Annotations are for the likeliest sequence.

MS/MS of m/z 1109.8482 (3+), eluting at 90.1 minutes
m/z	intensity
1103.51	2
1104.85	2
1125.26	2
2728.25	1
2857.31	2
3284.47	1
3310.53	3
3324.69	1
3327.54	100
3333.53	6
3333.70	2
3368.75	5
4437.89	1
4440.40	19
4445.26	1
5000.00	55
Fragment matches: 2728.25 = y(23) | 2857.31 = y(24) | 3327.54 = precursor
Plausible peptides:
- IGSNVEEDTANGFFMNVNHQIDYAC[Carbamidomethyl]QLLK [tentative]
Neutral mass: 3326.523 Da

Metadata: Species of origin: Adineta vaga. Sample details: material: whole animal soluble protein extract. The proteins underwent trypsin digestion. Spectra were acquired on timsTOF Pro.